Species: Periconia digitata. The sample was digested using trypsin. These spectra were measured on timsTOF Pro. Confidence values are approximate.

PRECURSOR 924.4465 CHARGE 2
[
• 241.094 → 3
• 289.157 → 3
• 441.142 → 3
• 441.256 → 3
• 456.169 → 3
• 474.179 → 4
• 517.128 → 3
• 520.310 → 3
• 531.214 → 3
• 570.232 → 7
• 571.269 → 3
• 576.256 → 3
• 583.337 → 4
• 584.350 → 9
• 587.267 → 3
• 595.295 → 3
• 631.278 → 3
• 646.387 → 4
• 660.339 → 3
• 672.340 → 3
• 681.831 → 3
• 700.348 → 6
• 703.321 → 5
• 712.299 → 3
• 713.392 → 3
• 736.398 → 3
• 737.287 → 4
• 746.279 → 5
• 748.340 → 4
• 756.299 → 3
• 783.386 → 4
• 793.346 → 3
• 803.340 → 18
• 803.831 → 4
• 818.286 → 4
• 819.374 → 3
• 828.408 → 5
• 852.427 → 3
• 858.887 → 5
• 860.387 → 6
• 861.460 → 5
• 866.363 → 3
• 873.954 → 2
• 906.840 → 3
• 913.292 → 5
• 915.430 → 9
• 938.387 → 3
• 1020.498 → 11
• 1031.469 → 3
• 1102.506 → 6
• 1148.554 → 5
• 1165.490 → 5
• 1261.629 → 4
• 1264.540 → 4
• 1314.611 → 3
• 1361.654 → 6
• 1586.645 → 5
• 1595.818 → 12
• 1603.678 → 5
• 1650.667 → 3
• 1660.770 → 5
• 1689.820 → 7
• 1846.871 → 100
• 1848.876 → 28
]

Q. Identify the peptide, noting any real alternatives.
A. TNEEILQC(cam)FEPVVNR (confidence 0.99)

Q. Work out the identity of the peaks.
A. 289.157 y2; 584.350 y5; 713.392 y6; 1020.498 y8; 1148.554 y9; 1261.629 y10; 474.179 b4; 587.267 b5; 700.348 b6; 828.408 b7; 1264.540 b10; 456.169 b4-H2O; 570.232 b5-NH3; 915.430 prec-H2O²⁺